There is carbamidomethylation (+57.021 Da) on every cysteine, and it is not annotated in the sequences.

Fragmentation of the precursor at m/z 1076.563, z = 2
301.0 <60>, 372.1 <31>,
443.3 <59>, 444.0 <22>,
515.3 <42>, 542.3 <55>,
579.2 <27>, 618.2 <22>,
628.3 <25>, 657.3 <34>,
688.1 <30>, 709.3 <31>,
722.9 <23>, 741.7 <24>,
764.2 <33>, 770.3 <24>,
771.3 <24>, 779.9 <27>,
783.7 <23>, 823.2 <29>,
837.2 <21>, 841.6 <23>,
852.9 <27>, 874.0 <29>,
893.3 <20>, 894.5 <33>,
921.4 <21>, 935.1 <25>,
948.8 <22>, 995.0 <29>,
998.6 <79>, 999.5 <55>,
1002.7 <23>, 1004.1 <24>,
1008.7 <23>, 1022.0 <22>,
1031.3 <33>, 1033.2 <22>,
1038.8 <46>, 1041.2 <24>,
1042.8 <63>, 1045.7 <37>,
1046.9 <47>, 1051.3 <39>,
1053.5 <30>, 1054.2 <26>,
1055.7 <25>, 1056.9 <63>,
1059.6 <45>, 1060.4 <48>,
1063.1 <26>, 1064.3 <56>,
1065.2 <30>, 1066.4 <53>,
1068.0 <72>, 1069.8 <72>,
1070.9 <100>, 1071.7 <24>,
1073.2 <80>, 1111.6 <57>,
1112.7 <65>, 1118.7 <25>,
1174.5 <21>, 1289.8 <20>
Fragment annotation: 998.6 y9, 1111.6 y10 +L, 372.1 b4, 443.3 b5 +A, 542.3 b6 +V, 657.3 b7 +D, 770.3 b8 +I, 841.6 b9 +A, 999.5 y9 13C
Assignment: [+43.0058]-VGGDAVDIATVLPALEETNPK
Posterior probability: 0.40
Other contenders: another sequence or form, 0.60
Observed mass: 2151.111 Da

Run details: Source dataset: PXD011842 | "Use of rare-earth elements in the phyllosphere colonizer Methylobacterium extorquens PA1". Organism: Methylorubrum extorquens PA1. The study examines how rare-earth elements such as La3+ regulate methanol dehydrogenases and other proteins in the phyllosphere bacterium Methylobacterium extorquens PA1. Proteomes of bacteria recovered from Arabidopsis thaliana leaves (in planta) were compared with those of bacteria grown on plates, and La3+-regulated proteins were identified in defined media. Protease: trypsin. Spectra were acquired by HCD fragmentation; the instrument was Orbitrap Fusion. Fragments were measured at unit resolution, so match them within 0.5 m/z.